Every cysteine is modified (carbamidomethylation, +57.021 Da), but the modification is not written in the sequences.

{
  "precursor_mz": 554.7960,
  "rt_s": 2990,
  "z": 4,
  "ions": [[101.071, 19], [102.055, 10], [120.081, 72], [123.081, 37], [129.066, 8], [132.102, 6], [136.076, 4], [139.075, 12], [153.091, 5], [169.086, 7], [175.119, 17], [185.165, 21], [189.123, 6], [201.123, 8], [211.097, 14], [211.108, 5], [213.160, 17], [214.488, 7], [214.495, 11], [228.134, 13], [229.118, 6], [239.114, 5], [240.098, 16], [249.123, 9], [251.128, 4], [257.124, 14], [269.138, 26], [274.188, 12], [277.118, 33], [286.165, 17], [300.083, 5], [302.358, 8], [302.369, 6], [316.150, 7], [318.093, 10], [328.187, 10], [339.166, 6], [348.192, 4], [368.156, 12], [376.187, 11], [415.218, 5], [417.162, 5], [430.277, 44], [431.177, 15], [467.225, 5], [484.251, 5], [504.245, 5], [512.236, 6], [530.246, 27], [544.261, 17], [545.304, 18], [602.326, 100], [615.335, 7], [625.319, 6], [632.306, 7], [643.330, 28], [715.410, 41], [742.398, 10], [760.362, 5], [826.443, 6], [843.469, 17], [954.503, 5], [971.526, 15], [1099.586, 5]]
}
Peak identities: 101.071 (imm(Q)), 102.055 (imm(E)), 120.081 (imm(F)), 175.119 (y1), 185.165 (a2), 201.123 (internal DL-CO), 213.160 (b2), 228.134 (internal VQ), 229.118 (internal DL), 249.123 (internal FE-CO), 257.124 (internal QQ), 274.188 (y2), 277.118 (internal FE), 300.083 (internal DSD-H2O), 316.150 (internal SDL), 318.093 (internal DSD), 328.187 (b3), 376.187 (internal VFE), 415.218 (b4), 417.162 (internal VDSD), 430.277 (y4), 431.177 (internal DSDL), 484.251 (internal VQQQ), 504.245 (internal FEVQ), 512.236 (b5-H2O), 530.246 (b5), 545.304 (y5), 602.326 (y6), 615.335 (a6), 625.319 (b6-H2O), 643.330 (b6), 715.410 (y7), 742.398 (b7), 826.443 (y8-NH3), 843.469 (y8), 954.503 (y9-NH3), 971.526 (y9), 1099.586 (y10)
Proposed sequence: LVDSDLVFEVQQQLGDGVVR
Estimated probability: 99%
Modified residues: none; Mass error: +2.9 ppm; Explained intensity: 72%; Bonds covered: 15 of 19; Protein match: ATP synthase subunit beta (atpD, Q5ZRA1); Taxon: Legionella pneumophila; Stretches of unproven order: L1-V2, F8-V10, G17-V18

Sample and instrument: Source species: Legionella pneumophila. Digestion protease: trypsin. Instrument = Q Exactive; fragmentation = HCD.